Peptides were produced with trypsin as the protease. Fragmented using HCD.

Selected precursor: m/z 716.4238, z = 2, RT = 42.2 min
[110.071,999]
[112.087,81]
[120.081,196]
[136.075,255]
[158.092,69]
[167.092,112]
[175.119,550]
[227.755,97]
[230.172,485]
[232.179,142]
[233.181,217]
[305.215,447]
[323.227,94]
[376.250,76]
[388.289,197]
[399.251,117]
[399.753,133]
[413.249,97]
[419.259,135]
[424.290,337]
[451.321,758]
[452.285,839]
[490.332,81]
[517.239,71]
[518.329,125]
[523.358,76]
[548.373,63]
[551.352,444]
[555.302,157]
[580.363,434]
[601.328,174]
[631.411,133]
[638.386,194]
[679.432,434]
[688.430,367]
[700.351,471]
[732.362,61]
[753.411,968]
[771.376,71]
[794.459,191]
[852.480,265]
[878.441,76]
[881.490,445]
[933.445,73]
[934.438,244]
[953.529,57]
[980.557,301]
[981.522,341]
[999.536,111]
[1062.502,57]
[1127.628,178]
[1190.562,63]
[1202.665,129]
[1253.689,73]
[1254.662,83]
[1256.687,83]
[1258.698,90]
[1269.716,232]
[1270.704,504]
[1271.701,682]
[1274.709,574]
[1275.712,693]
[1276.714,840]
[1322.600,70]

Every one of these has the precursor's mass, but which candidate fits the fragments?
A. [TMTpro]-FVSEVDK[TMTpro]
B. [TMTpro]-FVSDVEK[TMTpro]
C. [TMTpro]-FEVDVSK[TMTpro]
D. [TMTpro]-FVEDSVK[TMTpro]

Chosen: B ([TMTpro]-FVSDVEK[TMTpro]).

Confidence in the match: near certain
Fragment annotation:
- F immonium, 120.081
- intact tag, 305.215
- a1, 424.290
- y1, 451.321
- b1, 452.285
- a2, 523.358
- b2, 551.352
- y2, 580.363
- b3, 638.386
- y3, 679.432
- b4, 753.411
- y4, 794.459
- b5, 852.480
- y5, 881.490
- a6, 953.529
- y6, 980.557
- b6, 981.522